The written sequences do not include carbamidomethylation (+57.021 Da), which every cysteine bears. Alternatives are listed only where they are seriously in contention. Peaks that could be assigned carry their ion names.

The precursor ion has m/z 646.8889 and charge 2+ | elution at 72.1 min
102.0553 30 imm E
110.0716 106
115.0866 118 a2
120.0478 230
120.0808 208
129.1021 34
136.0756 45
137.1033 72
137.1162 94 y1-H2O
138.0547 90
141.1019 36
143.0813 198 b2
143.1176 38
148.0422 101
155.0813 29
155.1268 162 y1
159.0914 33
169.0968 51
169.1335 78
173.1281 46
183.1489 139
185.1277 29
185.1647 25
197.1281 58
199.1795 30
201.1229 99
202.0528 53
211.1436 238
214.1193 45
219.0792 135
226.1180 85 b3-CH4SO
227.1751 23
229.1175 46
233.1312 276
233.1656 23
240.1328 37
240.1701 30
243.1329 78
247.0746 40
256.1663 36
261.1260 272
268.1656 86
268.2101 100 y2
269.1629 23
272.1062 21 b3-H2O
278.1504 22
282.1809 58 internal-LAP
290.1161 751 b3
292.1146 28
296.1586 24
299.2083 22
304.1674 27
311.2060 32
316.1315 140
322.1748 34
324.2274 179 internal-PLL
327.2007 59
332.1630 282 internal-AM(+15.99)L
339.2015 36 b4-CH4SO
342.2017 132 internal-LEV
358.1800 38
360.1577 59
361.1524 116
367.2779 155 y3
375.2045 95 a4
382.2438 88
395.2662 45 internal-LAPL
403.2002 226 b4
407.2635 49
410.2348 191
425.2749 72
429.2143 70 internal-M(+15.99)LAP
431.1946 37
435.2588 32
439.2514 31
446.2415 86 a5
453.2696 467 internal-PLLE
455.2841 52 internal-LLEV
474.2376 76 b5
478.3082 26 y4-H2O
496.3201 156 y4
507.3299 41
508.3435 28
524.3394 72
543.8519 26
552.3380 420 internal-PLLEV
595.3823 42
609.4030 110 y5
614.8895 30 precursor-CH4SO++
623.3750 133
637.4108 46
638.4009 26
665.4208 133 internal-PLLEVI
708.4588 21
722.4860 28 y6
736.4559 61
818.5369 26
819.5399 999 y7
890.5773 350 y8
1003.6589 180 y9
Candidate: AAM(+15.99)LAPLLEVIK(+8.01) (0.99)
Modified residues: oxidation on M3 and a heavy SILAC label on K12
Chemical formula: C53[13C]6H105N11[15N]2O16S
Error: -2.5 ppm
Explained intensity: 56%
Bonds covered: 10 of 11
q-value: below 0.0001
Neutral mass: 1291.763 Da

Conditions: Material from Homo sapiens was analysed. Conditions of this sample: strain: HEK293T; material: nuclear extract pull-down; extract: mononucleosome pull-down, in-gel digest; bait: H2AK119ub1 mononucleosome and unmodified H2A mononucleosome mixed. Enzyme used for proteolysis: trypsin. Instrument: Q Exactive, HCD.